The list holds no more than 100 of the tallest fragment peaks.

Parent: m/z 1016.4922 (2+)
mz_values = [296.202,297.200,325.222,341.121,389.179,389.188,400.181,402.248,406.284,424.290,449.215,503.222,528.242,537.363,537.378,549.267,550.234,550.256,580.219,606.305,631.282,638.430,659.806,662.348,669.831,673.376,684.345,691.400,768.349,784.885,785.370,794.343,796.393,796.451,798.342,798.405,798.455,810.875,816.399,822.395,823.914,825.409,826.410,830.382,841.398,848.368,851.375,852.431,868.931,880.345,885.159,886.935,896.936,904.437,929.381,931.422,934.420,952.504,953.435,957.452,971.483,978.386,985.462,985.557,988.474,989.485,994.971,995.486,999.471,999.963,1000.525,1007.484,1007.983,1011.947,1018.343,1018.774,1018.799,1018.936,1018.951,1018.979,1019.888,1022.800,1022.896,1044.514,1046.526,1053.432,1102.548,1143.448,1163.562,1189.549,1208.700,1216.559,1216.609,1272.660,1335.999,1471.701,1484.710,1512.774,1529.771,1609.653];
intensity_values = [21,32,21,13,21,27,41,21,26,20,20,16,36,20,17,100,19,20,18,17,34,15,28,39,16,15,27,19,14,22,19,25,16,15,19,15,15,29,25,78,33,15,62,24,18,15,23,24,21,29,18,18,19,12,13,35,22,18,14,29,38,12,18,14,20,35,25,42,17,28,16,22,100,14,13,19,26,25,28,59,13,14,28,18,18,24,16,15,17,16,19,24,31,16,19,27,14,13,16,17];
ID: MKENQK[+57.0215]DIYYITGESR
Conf.: very likely
Mods: carbamidomethylation on K6; Formula: C87H138N24O30S; Precursor error: -1.6 ppm; Share of listed intensity explained: 26%; Backbone bonds with an ion: 10 of 15
Fragment assignments:
- b3, 389.188
- b4, 503.222
- y5, 549.267
- b5, 631.282
- y6, 662.348
- b6-H2O, 798.405
- b6, 816.399
- y13 2+, 822.395
- y7, 825.409
- y14 2+, 886.935
- b7, 931.422
- y8, 988.474
- precursor-H2O 2+, 1007.484
- precursor-NH3 2+, 1007.983
- b8, 1044.514
- b9-H2O, 1189.549
- y10, 1216.609
- y12, 1529.771

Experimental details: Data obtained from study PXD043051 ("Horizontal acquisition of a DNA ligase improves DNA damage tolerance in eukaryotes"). The sample was obtained from Adineta vaga. Sample conditions: material: whole animal soluble protein extract. Cleavage enzyme: trypsin. Measurements were performed with timsTOF Pro as the instrument.